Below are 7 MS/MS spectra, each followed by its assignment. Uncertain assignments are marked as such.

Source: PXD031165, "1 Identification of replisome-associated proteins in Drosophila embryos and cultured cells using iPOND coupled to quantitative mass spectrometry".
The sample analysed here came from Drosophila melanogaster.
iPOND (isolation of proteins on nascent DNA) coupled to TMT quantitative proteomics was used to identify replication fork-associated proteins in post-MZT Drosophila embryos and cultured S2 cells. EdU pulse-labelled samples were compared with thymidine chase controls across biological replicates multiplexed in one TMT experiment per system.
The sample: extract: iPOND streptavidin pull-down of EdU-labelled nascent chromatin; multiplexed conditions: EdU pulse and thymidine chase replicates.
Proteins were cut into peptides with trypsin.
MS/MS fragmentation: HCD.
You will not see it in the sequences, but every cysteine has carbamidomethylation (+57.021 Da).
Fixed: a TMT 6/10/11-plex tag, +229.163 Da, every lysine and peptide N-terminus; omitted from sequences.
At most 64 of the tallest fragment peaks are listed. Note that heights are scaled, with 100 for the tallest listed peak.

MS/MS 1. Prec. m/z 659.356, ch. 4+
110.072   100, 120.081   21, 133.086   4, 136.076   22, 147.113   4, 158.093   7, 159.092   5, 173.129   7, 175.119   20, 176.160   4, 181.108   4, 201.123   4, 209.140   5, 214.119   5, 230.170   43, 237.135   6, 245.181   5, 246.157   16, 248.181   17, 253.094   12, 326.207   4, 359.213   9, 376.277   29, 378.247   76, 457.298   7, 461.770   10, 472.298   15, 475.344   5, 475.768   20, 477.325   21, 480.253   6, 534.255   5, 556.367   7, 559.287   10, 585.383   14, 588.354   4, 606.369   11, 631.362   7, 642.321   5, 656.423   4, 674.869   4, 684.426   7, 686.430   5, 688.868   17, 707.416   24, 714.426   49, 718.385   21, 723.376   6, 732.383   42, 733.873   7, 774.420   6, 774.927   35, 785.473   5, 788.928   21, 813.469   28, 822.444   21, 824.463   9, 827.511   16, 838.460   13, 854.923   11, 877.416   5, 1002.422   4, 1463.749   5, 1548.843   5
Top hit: ELIEIVNQGESIVHDTETK with a sodium ion in place of a proton (+21.982 Da); the site is not settled - 90%
Peak annotations: 110.072: imm(H), 230.170: whole tag, 359.213: b1, 376.277: y1, 472.298: b2, 477.325: y2, 480.253: y6^2, 585.383: b3, 588.354: y3-H2O, 606.369: y3, 686.430: a4, 707.416: y4, 714.426: b4, 733.873: y11^2, 822.444: y5, 827.511: b5, 854.923: y13^2, 1463.749: b11

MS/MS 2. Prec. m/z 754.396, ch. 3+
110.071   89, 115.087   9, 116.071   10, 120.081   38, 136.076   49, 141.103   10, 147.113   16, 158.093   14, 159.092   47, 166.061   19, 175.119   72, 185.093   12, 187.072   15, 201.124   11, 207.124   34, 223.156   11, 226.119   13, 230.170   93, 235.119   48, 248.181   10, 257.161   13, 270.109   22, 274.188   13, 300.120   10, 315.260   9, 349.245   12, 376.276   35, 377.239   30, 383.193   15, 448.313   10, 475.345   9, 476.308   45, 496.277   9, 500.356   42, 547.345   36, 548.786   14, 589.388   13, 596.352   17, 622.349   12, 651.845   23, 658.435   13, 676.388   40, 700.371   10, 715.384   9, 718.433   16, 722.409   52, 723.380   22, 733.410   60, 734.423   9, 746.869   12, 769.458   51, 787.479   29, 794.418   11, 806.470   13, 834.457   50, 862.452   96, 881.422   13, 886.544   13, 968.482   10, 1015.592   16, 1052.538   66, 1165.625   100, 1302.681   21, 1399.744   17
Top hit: FVAEGEPHID(-18.01)GEPGDLIVR - 80%; else FVAEGEPHIDGE(-18.01)PGDLIVR - 10%
Positional isomers that this scan does not fully resolve.
Peak annotations, assuming the first: 110.071: imm(H), 120.081: imm(F), 158.093: y1-NH3, 175.119: y1, 187.072: internal EG, 207.124: internal PH-CO, 230.170: whole tag, 235.119: internal PH, 257.161: y2-NH3, 270.109: internal PGD, 274.188: y2, 349.245: a1, 377.239: b1, 383.193: internal PGDL, 448.313: a2, 476.308: b2, 496.277: internal PGDLI, 500.356: y4, 547.345: b3, 548.786: b8^2, 651.845: y12^2, 676.388: b4, 700.371: y13^2, 733.410: b5, 746.869: b12^2, 769.458: y7, 834.457: a6, 862.452: b6, 881.422: b15^2, 1052.538: y10, 1165.625: y11, 1302.681: y12, 1399.744: y13

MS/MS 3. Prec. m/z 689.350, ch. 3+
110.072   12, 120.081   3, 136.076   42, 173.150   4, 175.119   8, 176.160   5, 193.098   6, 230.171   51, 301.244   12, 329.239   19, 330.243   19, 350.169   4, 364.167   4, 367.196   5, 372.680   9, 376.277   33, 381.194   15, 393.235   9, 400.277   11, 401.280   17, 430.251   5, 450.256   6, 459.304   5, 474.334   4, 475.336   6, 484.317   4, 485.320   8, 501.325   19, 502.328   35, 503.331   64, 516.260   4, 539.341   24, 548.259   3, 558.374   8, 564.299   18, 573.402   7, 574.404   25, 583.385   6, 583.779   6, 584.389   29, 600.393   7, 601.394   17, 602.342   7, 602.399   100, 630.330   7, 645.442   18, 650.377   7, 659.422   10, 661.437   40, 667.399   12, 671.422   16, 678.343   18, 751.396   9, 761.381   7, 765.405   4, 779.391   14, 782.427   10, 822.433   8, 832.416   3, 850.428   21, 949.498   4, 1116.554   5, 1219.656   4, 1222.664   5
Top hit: YGNNTAVGGGYDQYK at M+1 - 99%
Molecular formula: C86[13C]8H139N21[15N]2O29
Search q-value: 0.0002
Peak annotations: 136.076: imm(Y), 230.171: whole tag, 376.277: y1, 393.235: b1, 450.256: b2, 539.341: y2, 564.299: b3, 650.377: y3-NH3, 667.399: y3, 678.343: b4, 751.396: a5, 761.381: b5-H2O, 765.405: y4-NH3, 779.391: b5, 782.427: y4, 822.433: a6, 832.416: b6-H2O, 850.428: b6, 949.498: b7, 1116.554: y8

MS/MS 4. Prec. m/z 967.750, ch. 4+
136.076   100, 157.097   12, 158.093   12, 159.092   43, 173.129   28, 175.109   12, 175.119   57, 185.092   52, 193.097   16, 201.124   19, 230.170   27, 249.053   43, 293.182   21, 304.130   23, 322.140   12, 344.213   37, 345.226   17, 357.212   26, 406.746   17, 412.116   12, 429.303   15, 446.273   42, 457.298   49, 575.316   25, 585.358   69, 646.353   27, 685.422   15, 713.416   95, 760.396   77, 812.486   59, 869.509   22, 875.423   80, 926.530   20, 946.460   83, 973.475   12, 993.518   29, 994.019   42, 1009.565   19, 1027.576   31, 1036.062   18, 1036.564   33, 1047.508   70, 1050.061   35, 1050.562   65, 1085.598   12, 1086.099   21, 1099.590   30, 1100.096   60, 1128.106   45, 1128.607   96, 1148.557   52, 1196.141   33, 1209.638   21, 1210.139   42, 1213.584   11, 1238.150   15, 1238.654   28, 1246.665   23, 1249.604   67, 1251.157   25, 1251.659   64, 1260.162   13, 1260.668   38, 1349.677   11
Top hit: NIQQVGGTLTTWGDRELVGYTVTTTADNAETGLR at M+1 - 99%
Molecular formula: C163[13C]4H269N46[15N]O58
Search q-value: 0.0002
Peak annotations: 136.076: imm(Y), 157.097: internal VG, 158.093: y1-NH3, 159.092: imm(W), 173.129: internal TV-CO, 175.119: y1, 201.124: internal TV, 230.170: whole tag, 304.130: internal GYT-H2O, 322.140: internal GYT, 344.213: b1, 345.226: y3, 429.303: a2, 446.273: y4, 457.298: b2, 575.316: y5, 585.358: b3, 646.353: y6, 685.422: a4, 713.416: b4, 760.396: y7, 812.486: b5, 869.509: b6, 875.423: y8, 926.530: b7, 946.460: y9, 993.518: b16^2, 994.019: b16^2 iso1, 1009.565: b8-H2O, 1027.576: b8, 1047.508: y10, 1050.061: b17^2, 1050.562: b17^2 iso1, 1099.590: b18^2, 1100.096: b18^2 iso1, 1128.106: b19^2, 1128.607: b19^2 iso1, 1148.557: y11, 1209.638: b20^2, 1210.139: b20^2 iso1, 1249.604: y12, 1251.157: b21-H2O^2, 1251.659: b21-NH3^2, 1260.162: b21^2, 1260.668: b21^2 iso1

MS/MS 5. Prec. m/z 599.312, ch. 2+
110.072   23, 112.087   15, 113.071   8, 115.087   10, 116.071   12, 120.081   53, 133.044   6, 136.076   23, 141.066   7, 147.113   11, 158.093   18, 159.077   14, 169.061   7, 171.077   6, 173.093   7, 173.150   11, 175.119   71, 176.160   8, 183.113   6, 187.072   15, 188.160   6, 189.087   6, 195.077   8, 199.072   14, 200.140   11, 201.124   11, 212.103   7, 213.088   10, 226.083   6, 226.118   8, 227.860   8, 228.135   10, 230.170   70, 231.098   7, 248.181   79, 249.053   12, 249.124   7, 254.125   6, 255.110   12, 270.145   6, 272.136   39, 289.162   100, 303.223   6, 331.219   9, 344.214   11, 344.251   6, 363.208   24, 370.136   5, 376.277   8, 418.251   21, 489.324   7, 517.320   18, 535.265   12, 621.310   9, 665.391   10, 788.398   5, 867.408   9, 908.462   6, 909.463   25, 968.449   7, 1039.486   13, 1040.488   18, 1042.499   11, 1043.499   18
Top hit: TSVFEDNR at M+1 - 98%
Molecular formula: C48[13C]4H82N13[15N]O18
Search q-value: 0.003
Peak annotations: 112.087: imm(R-NH3), 120.081: imm(F), 158.093: y1-NH3, 175.119: y1, 230.170: whole tag, 272.136: y2-NH3, 289.162: y2, 303.223: a1, 331.219: b1, 418.251: b2, 489.324: a3, 517.320: b3, 908.462: b6, 909.463: b6 iso1

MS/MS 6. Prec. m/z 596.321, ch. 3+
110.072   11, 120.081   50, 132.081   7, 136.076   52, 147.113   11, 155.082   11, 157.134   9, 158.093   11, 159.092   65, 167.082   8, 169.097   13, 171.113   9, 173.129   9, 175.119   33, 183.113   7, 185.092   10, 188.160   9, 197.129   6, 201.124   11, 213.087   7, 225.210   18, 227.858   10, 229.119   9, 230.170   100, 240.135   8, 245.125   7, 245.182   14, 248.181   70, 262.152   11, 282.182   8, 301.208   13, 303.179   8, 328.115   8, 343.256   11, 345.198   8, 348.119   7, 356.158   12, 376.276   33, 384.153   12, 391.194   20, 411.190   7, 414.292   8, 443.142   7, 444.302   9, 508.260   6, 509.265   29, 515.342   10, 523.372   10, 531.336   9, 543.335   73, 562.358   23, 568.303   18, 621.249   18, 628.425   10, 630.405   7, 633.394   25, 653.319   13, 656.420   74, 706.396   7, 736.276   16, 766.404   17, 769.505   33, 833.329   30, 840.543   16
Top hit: ALELLALPDDDESR at M+1 - 99%
Molecular formula: C74[13C]4H129N18[15N]O28
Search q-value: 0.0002
Peak annotations: 158.093: y1-NH3, 175.119: y1, 230.170: whole tag, 245.125: y2-NH3, 262.152: y2, 282.182: internal ALP, 301.208: b1, 328.115: internal PDD, 391.194: y3, 414.292: b2, 443.142: internal PDDD, 515.342: a3, 543.335: b3, 621.249: y5, 628.425: a4, 656.420: b4, 736.276: y6, 769.505: b5, 833.329: y7, 840.543: b6

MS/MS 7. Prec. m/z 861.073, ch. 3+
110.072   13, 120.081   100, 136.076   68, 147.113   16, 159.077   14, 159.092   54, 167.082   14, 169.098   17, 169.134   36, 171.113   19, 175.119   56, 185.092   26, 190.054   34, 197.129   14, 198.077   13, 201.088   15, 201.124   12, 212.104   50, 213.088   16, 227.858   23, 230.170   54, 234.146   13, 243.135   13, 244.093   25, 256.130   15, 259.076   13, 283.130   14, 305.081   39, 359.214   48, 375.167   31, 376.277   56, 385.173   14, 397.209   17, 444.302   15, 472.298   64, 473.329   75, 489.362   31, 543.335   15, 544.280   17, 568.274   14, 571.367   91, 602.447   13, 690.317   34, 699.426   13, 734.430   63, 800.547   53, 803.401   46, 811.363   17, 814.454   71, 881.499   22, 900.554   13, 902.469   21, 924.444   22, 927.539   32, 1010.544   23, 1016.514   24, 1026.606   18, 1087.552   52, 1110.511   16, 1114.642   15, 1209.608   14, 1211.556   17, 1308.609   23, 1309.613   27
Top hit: ELVYFEM(+15.99)DPTGELNEYTER at M+1 - 98%
Molecular formula: C111[13C]4H171N24[15N]O40S
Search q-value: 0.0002
Peak annotations: 120.081: imm(F), 136.076: imm(Y), 175.119: y1, 230.170: whole tag, 256.130: internal PTG, 359.214: b1, 385.173: internal PTGE, 444.302: a2, 472.298: b2, 568.274: y4, 571.367: b3, 734.430: b4, 811.363: y6, 881.499: b5, 924.444: y7, 1010.544: b6, 1110.511: y9, 1211.556: y10, 1308.609: y11, 1309.613: y11 iso1